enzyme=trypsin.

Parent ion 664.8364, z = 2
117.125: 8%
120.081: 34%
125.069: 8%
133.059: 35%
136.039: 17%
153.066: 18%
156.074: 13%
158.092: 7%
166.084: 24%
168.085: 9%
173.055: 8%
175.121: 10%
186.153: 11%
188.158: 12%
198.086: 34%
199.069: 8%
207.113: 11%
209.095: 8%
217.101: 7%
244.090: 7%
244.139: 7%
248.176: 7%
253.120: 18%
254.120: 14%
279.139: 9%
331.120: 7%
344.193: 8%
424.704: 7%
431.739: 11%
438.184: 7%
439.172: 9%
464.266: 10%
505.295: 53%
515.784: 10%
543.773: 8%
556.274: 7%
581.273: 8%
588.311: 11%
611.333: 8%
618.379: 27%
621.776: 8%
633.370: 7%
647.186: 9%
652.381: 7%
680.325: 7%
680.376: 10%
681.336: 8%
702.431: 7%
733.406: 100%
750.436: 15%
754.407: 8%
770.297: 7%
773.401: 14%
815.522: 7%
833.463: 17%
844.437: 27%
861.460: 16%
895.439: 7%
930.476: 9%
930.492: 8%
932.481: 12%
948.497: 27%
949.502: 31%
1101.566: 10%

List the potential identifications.
(tmt)-GAFIDQSQSF
Est. probability: 0.99

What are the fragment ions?
F immonium = 120.081; y1 = 166.084; y2 = 253.120; b3 = 505.295; b4 = 618.379; b5 = 733.406; b6-NH3 = 844.437; b6 = 861.460; b7-H2O = 930.492; b7 = 948.497; b7 iso1 = 949.502

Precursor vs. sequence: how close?
Referenced to the computed m/z of 664.8378, the error is -2.2 ppm.

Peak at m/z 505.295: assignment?
For m/z 505.295, the assignment is b3: the first 3 residues (GAF), charge 1+.